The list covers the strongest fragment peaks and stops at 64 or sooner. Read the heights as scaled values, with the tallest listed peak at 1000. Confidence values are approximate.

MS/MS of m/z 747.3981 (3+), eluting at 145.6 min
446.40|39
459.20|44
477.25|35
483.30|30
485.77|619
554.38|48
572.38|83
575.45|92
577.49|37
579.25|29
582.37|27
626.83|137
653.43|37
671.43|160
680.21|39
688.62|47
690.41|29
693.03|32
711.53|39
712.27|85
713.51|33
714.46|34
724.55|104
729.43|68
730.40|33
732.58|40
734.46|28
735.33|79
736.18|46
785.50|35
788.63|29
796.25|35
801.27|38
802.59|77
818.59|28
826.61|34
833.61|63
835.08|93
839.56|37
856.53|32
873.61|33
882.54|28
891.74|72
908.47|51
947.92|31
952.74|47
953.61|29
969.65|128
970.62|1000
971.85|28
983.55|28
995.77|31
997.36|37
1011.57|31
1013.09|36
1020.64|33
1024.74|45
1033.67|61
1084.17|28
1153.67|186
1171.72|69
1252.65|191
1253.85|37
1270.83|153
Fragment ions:
y_9	970.62
b_11-H2O	1153.67
b_6	671.43
b_12	1270.83
b_9	969.65
b_7-H2O	724.55
y_16(2+)	835.08
y_5	575.45
b_5	572.38
y_7	802.59
y_17(2+)	891.74
b_11	1171.72
b_20(2+)	1033.67
b_5-H2O	554.38
y_6	688.62
y_4	446.40
b_6-H2O	653.43
b_8-NH3	839.56
y_8	873.61
y_19(2+)	1020.64
y_13(2+)	693.03
Shortlist:
#1 SIEEIVANLDSVPANIQ[Deamidated]TAVR - 90%
Matched intensity: 51% | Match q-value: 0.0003 | Source protein: Superoxide dismutase [Mn/Fe] 1 (sodA, P0A0J1) | Protein positions: 52-72 | Taxon: Staphylococcus aureus | Neutral mass: 2239.172 Da | Stretches of unproven order: S1-I2, A7-N8, D10-S11, T18-V20

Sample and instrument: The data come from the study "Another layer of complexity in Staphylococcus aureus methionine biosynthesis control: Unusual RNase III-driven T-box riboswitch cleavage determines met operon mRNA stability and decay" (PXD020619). The sample analysed here came from Staphylococcus aureus subsp. aureus str. Newman. Conditions of this sample: strain: Newman; material: cells; medium: chemically defined medium without methionine; treatment: methionine addition after methionine deprivation; dose: 10 mM methionine; time: 240 min after methionine addition; method: Orbitrap Elite, label-free. Protease for the digest: trypsin. Method used for fragmentation: CID. Fragment masses are of low resolution, good to about 0.5 m/z.